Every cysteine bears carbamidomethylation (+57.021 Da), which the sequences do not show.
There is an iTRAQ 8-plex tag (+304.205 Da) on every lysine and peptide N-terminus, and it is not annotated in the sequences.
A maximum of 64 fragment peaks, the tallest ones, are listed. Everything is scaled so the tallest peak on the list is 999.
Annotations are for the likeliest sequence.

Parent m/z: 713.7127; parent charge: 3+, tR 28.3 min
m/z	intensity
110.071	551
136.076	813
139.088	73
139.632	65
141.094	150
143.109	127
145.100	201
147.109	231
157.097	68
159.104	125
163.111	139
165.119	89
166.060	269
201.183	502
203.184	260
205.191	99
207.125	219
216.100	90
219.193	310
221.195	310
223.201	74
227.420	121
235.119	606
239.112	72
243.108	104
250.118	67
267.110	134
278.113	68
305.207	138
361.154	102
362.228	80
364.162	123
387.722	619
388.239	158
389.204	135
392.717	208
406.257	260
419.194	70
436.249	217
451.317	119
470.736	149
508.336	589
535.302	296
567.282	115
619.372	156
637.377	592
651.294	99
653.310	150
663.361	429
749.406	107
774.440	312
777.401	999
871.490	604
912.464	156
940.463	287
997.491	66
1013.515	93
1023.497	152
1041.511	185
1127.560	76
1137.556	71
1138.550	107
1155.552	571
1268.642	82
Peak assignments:
ion	m/z
H immonium	110.071
Y immonium	136.076
int PH-CO	207.125
int PH	235.119
int HE-CO	239.112
int QN	243.108
int NY-CO	250.118
int HE	267.110
int NY	278.113
int PHE	364.162
y4++	387.722
b1	406.257
y5++	436.249
y1	451.317
y2	508.336
b2	535.302
y3-H2O	619.372
y3	637.377
b3	663.361
a4	749.406
y4	774.440
b4	777.401
y5	871.490
a5	912.464
b5	940.463
a6	1013.515
b6-H2O	1023.497
b6	1041.511
a7	1127.560
b7	1155.552
b8	1268.642
Proposed peptides:
1) TEQNYTNIPHEGK, 0.99
Molecular formula: C79[13C]14H147N25[15N]2O30 | Calculated monoisotopic mass: 2138.1218 Da | Mass error: -2.6 ppm | Bond coverage: 12 of 12 | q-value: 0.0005 | Observed mass: 2138.116 Da | Peptide ends: one end was not made by the enzyme | Order taken from the database: none

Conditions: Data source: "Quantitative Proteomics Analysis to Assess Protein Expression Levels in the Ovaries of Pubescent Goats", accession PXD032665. In terms of species, the sample is from Capra hircus. Recorded for this sample: strain: Anhui white goat; material: ovary; itraq mix: prepubertal and pubertal ovaries. Proteolytic enzyme: trypsin. The mass spectrometer used for acquisition was Q Exactive HF.